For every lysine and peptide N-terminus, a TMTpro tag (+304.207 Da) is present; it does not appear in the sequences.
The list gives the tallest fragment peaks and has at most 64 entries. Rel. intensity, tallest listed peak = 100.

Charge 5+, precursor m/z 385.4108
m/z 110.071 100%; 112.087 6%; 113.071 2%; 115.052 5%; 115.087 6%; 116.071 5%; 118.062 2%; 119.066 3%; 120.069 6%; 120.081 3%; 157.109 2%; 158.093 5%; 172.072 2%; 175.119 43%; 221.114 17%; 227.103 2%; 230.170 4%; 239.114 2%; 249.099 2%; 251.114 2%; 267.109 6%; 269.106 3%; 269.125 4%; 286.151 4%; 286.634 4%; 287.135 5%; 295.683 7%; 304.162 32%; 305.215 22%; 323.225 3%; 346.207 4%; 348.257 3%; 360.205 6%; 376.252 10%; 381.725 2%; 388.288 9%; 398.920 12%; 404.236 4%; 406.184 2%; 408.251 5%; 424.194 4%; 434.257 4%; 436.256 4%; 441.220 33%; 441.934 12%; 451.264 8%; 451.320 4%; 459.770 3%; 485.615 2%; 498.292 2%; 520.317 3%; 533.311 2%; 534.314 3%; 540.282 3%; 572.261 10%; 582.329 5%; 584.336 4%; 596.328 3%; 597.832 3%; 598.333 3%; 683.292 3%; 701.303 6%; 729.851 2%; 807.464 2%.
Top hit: EREAKEMHER [very high]
PTMs: only the fixed ones; Chemical formula: C68[13C]14H137N21[15N]4O25S; Calculated monoisotopic mass: 1922.0289 Da; Cleavages seen: 8 of 9; Order not fixed by the main ion series: A4-K5
Assignments: 110.071 (H immonium), 112.087 (R-NH3 immonium), 157.109 (y1-H2O), 158.093 (y1-NH3), 175.119 (y1), 221.114 (y3^2+), 239.114 (HE-CO internal), 249.099 (HE-H2O internal), 267.109 (HE internal), 269.106 (MH internal), 286.151 (y2-H2O), 286.634 (y4^2+), 287.135 (y2-NH3), 295.683 (b2^2+), 304.162 (y2), 305.215 (whole tag), 360.205 (b3^2+), 408.251 (b5^3+), 424.194 (y3-NH3), 434.257 (b1), 441.220 (y3), 451.264 (b6^3+), 572.261 (y4), 683.292 (y5-H2O), 701.303 (y5)

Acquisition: Derived from Homo sapiens. Experimental condition: strain: LNCaP; material: nuclear lysate. Protein digestion was performed with trypsin. The peptide ions were fragmented by HCD; the mass spectrometer was Orbitrap Exploris 480.